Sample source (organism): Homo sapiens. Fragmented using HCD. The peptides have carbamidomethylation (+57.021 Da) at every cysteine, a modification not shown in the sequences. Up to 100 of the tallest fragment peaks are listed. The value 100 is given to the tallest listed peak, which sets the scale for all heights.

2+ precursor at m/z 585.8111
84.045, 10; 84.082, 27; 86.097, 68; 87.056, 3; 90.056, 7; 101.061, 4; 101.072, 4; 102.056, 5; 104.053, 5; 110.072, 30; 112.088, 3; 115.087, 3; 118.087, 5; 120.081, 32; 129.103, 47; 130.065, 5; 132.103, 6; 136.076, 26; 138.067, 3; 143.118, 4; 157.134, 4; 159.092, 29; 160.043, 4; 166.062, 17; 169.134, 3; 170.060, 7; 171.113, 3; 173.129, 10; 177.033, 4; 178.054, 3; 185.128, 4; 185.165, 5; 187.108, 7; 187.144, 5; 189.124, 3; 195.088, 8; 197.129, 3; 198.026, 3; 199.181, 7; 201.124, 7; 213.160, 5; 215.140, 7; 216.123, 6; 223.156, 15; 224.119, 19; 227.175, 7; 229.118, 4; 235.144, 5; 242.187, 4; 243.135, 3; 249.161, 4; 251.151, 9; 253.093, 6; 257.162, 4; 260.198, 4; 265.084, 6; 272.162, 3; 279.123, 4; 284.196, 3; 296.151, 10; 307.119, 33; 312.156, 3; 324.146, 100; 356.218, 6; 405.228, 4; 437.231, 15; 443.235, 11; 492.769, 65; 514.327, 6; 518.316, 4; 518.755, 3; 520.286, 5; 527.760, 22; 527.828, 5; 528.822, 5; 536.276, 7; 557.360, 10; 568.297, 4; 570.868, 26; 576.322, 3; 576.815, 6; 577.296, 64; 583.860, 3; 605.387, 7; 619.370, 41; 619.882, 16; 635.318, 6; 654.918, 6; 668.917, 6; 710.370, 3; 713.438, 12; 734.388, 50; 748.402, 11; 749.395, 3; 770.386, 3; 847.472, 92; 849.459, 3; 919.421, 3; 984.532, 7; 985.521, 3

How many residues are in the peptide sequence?
The peptide has 9 residues.

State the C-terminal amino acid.
Residue: valine (V).

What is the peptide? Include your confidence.
WHIDTIMRV (prob. 99%)

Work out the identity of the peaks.
86.097 [imm(L/I)]; 104.053 [imm(M)]; 110.072 [imm(H)]; 112.088 [imm(R-17)]; 118.087 [y1]; 159.092 [imm(W)]; 187.144 [internal-TI-28]; 197.129 [internal-TI-18]; 201.124 [internal-ID-28]; 215.140 [internal-TI]; 223.156 [internal-HI-28]; 229.118 [internal-ID]; 251.151 [internal-HI]; 257.162 [y2-17]; 296.151 [a2]; 324.146 [b2]; 405.228 [y3]; 437.231 [b3]; 492.769 [y8^2]; 518.316 [y4]; 518.755 [b8-17^2]; 577.296 [precursor-17^2]; 734.388 [y6]; 847.472 [y7]; 984.532 [y8]